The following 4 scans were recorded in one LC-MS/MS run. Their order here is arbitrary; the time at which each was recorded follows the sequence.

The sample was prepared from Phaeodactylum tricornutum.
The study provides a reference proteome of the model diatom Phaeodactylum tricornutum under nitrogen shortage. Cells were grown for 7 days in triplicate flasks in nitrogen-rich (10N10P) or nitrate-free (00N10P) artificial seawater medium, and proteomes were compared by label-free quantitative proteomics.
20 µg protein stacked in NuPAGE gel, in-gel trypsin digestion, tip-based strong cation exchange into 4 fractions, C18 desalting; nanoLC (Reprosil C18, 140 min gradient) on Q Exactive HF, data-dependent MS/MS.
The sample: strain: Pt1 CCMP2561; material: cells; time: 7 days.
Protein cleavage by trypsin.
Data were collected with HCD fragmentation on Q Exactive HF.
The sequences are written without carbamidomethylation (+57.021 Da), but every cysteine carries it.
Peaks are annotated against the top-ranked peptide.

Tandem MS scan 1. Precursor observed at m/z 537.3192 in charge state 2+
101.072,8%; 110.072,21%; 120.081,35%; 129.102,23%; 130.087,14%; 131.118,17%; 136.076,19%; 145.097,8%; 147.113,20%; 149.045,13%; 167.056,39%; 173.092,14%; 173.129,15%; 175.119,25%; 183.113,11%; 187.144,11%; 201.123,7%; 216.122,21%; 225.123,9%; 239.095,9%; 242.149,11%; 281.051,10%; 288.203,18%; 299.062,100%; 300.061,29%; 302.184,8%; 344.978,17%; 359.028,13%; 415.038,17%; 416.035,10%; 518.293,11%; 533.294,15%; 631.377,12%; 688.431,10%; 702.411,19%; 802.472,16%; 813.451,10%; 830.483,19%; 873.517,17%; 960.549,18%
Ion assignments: 175.119 [y1 +R]; 688.431 [y6]; 802.472 [y7 +N]; 873.517 [y8 +A]; 960.549 [y9 +S]; 201.123 [b2 +IS]; 183.113 [b2-H2O]; 173.129 [a2]
Peptide matches:
#1 ISANSTLIVR, probability 99%
RT (min): 34.9

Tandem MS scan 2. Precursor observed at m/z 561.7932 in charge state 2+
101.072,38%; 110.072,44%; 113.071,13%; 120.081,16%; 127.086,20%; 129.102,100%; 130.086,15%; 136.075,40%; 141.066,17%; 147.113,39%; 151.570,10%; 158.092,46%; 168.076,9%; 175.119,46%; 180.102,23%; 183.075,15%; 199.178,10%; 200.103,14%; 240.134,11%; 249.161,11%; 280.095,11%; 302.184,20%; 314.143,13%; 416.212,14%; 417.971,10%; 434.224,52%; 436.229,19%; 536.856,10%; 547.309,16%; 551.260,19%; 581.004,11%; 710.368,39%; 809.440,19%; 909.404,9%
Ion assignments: 147.113 [y1 +K]; 434.224 [y4 +GTE]; 547.309 [y5 +I]; 710.368 [y6 +Y]; 809.440 [y7 +V]; 314.143 [b3 +NAQ]; 129.102 [y1-H2O]; 130.086 [y1-NH3]; 416.212 [y4-H2O]; 168.076 [b2-H2O]; 158.092 [a2]; 101.072 [imm Q]; 136.075 [imm Y]
Peptide matches:
#1 NAQVYIGTEK, probability 99%
RT (min): 20.2

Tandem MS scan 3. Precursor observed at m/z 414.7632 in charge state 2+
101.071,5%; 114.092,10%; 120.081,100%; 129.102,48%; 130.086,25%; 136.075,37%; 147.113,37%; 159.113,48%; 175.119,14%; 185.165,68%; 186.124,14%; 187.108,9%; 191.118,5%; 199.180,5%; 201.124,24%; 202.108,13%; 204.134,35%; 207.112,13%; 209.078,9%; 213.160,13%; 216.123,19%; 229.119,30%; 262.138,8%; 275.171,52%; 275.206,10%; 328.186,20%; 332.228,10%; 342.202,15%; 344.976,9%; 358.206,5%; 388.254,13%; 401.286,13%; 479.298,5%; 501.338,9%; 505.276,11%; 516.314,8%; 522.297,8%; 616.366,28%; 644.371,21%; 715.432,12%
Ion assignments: 147.113 [y1 +K]; 204.134 [y2 +G]; 275.171 [y3 +A]; 388.254 [y4 +I]; 501.338 [y5 +L]; 616.366 [y6 +D]; 715.432 [y7 +V]; 213.160 [b2 +IV]; 328.186 [b3 +D]; 129.102 [y1-H2O]; 130.086 [y1-NH3]; 186.124 [y2-H2O]; 187.108 [y2-NH3]; 185.165 [a2]; 342.202 [int. DLI]
Peptide matches:
#1 IVDLIAGK, probability 99%
RT (min): 40.0

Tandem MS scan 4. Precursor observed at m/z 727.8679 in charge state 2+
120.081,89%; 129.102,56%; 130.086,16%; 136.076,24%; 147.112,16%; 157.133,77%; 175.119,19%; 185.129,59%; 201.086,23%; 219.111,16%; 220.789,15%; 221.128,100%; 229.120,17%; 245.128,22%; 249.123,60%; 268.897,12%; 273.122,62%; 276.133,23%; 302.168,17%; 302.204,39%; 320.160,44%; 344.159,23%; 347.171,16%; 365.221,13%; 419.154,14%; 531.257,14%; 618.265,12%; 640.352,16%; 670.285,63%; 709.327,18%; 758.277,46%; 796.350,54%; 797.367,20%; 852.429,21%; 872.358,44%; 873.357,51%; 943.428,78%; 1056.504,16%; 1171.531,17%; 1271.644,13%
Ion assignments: 175.119 [y1 +R]; 347.171 [y3 +GD]; 709.327 [y6 +YQA]; 796.350 [y7 +S]; 943.428 [y8 +F]; 1056.504 [y9 +L]; 1171.531 [y10 +D]; 185.129 [b2 +AL]; 273.122 [y2-NH3]; 157.133 [a2]; 120.081 [imm F]; 136.076 [imm Y]
Peptide matches:
#1 ALVDLFSYQAGDR, probability 99%
RT (min): 85.0